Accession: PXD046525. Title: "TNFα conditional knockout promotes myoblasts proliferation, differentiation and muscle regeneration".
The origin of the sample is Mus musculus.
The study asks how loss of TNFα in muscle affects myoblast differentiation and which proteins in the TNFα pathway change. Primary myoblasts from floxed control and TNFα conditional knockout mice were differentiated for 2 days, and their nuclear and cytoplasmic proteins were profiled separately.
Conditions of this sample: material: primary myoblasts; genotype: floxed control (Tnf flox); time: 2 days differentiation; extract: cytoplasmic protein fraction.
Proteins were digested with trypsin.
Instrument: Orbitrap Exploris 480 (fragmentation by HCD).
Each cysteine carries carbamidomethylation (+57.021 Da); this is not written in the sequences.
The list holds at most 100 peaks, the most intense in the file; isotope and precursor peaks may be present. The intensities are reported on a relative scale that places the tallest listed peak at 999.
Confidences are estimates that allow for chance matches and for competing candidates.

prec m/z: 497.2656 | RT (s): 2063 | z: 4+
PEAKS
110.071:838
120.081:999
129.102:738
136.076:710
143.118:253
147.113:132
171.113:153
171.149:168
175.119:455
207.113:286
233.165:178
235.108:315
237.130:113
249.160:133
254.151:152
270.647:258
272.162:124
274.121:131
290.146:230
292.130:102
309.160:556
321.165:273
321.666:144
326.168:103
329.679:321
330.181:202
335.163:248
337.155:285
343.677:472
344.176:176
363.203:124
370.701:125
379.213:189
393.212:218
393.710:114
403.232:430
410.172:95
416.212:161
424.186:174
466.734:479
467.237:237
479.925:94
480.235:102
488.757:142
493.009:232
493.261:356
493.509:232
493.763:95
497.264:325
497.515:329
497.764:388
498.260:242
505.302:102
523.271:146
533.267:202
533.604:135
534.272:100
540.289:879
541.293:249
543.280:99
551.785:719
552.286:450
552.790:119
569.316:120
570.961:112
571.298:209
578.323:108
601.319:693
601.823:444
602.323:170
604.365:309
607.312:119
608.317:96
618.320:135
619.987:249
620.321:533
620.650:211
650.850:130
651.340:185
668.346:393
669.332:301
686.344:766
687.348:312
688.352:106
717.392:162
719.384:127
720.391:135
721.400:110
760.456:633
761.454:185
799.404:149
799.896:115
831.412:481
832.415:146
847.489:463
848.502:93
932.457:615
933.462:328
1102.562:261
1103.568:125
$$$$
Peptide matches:
1. KFICHVVGITYQHIDR [very strong, 99%]
Molecular formula: C90H140N26O23S
Calculated mass: 1985.0305 Da
Share of listed intensity explained: 70%
Bond coverage: 15 of 15
Protein: Eukaryotic translation initiation factor 3 subunit K (Eif3k, Q9DBZ5)
Residues: 140-155
Protein's organism: Mus musculus
Measured neutral mass: 1985.033 Da
Fragment assignments: 175.119 is y(1) +R, 290.146 is y(2) +D, 403.232 is y(3) +I, 540.289 is y(4) +H, 270.647 is y(4)(2+), 668.346 is y(5) +Q, 831.412 is y(6) +Y, 416.212 is y(6)(2+), 932.457 is y(7) +T, 466.734 is y(7)(2+), 523.271 is y(8)(2+) +I, 1102.562 is y(9) +G, 551.785 is y(9)(2+), 601.319 is y(10)(2+) +V, 650.850 is y(11)(2+) +V, 719.384 is y(12)(2+) +H, 479.925 is y(12)(3+), 799.404 is y(13)(2+) +C, 533.267 is y(13)(3+), 570.961 is y(14)(3+) +I, 619.987 is y(15)(3+) +F, 686.344 is b(5), 343.677 is b(5)(2+), 393.212 is b(6)(2+) +V, 578.323 is b(10)(2+), 326.168 is y(5)-NH3(2+), 543.280 is y(9)-NH3(2+), 335.163 is b(5)-NH3(2+), 569.316 is b(10)-H2O(2+), 651.340 is b(11)-NH3(2+), 493.009 is precursor-NH3(4+), 497.264 is precursor(4+), 143.118 is GI-CO internal, 171.113 is GI internal, 254.151 is GIT-H2O internal, 272.162 is GIT internal, 274.121 is IC internal, 292.130 is YQ internal, 110.071 is immonium H, 120.081 is immonium F, 136.076 is immonium Y, 344.176 is b(5)(2+) 13C, 393.710 is b(6)(2+) 13C, 467.237 is y(7)(2+) 13C, 493.261 is precursor-NH3(4+) 13C, 493.509 is precursor-NH3(4+) 13C2, 493.763 is precursor-NH3(4+) 13C3, 497.515 is precursor(4+) 13C, 497.764 is precursor(4+) 13C2, 533.604 is y(13)(3+) 13C, 541.293 is y(4) 13C, 552.286 is y(9)(2+) 13C, 552.790 is y(9)(2+) 13C2, 571.298 is y(14)(3+) 13C, 601.823 is y(10)(2+) 13C, 602.323 is y(10)(2+) 13C2, 620.321 is y(15)(3+) 13C, 620.650 is y(15)(3+) 13C2, 687.348 is b(5) 13C, 688.352 is b(5) 13C2, 832.415 is y(6) 13C, 933.462 is y(7) 13C, 1103.568 is y(9) 13C